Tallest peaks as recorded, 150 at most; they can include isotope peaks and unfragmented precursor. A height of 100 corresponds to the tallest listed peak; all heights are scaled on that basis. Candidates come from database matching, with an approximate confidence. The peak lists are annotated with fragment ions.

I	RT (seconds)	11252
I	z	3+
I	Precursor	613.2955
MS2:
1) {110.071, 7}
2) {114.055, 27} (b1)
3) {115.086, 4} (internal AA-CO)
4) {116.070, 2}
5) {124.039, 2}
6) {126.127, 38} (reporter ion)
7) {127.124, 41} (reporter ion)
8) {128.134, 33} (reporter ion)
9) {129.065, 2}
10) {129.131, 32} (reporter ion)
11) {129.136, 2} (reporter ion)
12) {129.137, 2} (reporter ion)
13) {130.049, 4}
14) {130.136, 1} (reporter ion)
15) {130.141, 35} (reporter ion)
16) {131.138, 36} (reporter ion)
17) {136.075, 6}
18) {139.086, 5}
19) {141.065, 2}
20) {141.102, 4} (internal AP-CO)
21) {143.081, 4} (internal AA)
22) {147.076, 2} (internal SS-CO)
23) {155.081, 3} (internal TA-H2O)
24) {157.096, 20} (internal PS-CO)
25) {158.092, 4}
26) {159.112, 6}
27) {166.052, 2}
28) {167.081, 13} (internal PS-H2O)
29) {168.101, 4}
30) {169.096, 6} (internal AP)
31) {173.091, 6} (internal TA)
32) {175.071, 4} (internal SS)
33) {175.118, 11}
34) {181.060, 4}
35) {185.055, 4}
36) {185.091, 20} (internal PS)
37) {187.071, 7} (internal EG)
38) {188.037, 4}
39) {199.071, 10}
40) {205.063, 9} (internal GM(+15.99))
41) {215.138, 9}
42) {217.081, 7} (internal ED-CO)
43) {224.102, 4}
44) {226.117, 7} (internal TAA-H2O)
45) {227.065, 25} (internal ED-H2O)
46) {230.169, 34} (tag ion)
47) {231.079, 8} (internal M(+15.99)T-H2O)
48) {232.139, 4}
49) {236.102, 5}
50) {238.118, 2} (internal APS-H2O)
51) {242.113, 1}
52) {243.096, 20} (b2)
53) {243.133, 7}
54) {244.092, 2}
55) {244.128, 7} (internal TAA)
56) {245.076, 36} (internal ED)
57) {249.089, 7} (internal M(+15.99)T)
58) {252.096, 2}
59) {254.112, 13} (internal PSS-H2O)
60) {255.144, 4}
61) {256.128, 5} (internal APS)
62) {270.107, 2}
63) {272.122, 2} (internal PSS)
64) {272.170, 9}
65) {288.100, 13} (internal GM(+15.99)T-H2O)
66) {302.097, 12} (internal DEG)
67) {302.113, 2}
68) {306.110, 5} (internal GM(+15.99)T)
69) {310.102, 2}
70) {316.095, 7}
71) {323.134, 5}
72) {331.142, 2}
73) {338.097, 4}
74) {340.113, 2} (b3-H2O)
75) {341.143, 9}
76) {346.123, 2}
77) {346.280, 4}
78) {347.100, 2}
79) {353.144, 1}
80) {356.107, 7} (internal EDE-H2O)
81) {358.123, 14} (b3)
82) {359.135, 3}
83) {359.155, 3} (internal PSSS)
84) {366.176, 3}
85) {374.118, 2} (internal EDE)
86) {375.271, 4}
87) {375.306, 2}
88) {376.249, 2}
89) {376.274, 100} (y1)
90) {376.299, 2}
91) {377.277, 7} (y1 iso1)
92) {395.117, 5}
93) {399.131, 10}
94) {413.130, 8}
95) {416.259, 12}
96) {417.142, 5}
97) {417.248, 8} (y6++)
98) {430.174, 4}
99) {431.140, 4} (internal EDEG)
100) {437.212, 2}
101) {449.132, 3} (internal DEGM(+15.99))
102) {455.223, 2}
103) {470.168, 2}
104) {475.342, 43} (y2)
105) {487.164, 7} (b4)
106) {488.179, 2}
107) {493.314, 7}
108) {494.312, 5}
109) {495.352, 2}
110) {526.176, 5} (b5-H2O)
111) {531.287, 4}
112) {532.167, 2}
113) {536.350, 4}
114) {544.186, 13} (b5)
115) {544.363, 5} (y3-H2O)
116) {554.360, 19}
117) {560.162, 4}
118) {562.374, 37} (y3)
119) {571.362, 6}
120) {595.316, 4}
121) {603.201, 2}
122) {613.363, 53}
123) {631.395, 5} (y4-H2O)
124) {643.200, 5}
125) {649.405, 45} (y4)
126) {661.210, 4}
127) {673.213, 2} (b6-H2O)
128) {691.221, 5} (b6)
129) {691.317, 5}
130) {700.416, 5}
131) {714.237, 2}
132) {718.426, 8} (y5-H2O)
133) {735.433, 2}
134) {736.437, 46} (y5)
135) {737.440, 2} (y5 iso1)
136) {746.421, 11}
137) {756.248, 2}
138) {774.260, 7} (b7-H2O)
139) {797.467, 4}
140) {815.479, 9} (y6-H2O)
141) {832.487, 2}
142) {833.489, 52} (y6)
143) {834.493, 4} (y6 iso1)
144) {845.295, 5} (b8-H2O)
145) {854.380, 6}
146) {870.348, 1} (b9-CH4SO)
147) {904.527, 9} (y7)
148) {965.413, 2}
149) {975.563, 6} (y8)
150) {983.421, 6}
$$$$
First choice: (+42.01)-AEDEGM(+15.99)TAAAPSSSVK(+229.16)
Certainty: confident, 99%
Competing matches: nothing close
Error: +1.8 ppm; Explained intensity: 72%; Bonds covered: 14 of 15; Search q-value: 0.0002; Observed mass: 1836.865 Da

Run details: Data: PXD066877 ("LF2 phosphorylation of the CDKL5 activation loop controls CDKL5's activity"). Taxonomy: Chlamydomonas reinhardtii. Conditions of this sample: method: TMT 6-plex, Q Exactive Plus. enzyme=trypsin. Note that fragmentation was by HCD.